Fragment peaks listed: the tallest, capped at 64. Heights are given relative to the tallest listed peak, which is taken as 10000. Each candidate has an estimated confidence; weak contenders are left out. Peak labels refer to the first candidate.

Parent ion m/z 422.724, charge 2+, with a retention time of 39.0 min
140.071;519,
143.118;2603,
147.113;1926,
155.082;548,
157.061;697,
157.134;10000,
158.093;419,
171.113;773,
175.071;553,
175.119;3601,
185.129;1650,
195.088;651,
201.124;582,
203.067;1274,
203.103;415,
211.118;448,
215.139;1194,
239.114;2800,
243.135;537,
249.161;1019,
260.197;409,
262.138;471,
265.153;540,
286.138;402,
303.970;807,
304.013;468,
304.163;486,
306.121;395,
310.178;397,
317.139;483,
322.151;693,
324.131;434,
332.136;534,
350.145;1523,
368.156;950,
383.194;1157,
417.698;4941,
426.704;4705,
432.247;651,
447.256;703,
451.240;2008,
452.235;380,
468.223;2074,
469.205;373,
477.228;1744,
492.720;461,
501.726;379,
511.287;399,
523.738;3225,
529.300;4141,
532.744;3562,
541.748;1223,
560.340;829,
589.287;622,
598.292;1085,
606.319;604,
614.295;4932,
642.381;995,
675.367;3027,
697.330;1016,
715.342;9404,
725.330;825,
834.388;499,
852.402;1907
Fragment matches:
147.113 y1
175.071 a2
203.067 b2
262.138 y2
265.153 y5²⁺
432.247 y4
511.287 y5-H2O
529.300 y5
642.381 y6
Sequences that fit:
1) SDLPGLDK, high
Molecular formula: C36H61N9O14; Intensity explained: 11%; Cleavages seen: 5 of 7; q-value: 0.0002; Precursor neutral mass: 843.433 Da; Order not shown by the fragments: S1-D2, G5-L6

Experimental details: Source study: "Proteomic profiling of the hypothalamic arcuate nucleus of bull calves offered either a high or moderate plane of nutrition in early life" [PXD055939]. Species of origin: Bos taurus. Conditions of this sample: material: hypothalamic arcuate nucleus. For digestion, trypsin was used. Peptides were fragmented with HCD and the spectra were recorded on Q Exactive HF.